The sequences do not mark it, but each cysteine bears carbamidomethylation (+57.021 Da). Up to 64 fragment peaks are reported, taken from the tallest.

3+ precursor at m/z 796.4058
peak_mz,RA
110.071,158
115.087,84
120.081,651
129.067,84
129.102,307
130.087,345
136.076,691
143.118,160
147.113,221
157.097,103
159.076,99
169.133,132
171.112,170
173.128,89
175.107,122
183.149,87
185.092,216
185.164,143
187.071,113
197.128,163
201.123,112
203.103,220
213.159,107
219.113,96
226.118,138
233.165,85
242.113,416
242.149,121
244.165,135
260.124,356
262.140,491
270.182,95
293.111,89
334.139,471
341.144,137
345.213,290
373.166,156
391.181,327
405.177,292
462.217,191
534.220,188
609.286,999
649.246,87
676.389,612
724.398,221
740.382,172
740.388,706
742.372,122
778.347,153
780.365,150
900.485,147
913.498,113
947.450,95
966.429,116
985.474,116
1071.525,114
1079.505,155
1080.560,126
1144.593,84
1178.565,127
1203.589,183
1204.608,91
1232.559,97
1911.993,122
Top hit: KLESDLVQIQGEVEDTVQEAR at M+1 (0.20); KLESDLVQIQ[Deamidated]GEVEDTVQEAR (0.10); PSGRDVQRDPSPPPSFVPEPPK at M+1 (0.10)
Precursor neutral mass: 2386.196 Da (M+1 peak)
Ion assignments, taking the likeliest candidate: b(8) 913.498; y(8) 947.450; y(11) 1232.559

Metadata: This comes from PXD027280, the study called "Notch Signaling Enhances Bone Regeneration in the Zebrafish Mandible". Taxonomy: Danio rerio. Proteins were proteolysed with trypsin. Instrument: Q Exactive HF. Peaks come from MaxQuant's processed lists, in which most multiply charged fragments are given as 1+.